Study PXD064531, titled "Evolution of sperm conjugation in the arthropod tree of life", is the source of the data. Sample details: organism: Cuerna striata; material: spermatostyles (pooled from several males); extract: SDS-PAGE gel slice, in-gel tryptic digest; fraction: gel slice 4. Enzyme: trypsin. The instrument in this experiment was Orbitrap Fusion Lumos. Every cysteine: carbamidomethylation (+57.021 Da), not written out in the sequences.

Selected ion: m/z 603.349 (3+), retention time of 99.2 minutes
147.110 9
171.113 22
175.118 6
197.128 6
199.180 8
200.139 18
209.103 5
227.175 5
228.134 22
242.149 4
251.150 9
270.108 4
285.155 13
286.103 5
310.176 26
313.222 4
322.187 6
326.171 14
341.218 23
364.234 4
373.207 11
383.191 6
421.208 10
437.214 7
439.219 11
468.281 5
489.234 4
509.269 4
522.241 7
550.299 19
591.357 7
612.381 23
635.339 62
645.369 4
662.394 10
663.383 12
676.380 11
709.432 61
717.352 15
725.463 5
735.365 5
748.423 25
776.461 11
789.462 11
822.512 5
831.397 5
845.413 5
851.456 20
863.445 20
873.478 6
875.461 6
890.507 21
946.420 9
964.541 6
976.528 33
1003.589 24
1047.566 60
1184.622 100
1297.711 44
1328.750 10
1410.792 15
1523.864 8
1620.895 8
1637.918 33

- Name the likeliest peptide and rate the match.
  AVNLIIHALDLPVEYK
Confidence: very high

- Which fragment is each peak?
  147.110: y1, 310.176: y2, 439.219: y3, 635.339: y5, 748.423: y6, 863.445: y7, 976.528: y8, 1047.566: y9, 1184.622: y10, 1297.711: y11, 1410.792: y12, 1523.864: y13, 1637.918: y14, 171.113: b2, 285.155: b3, 421.208: y3-H2O, 1620.895: y14-NH3, 197.128: internal PV, 199.180: internal LI-CO, 200.139: internal NL-CO, 209.103: internal HA, 227.175: internal LI, 228.134: internal NL, 251.150: internal IH, 322.187: internal IHA, 326.171: internal DLP, 341.218: internal NLI, 364.234: internal IIH, 437.214: internal HALD, 489.234: internal PVEY

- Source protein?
  GST N-terminal domain-containing protein (g.30810, A0A1B6FNF3, Cuerna arida), residues 26 to 41.

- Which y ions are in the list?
  y1, y2, y3, y5, y6, y7, y8, y9, y10, y11, y12, y13 and y14.

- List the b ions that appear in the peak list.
  b2 and b3.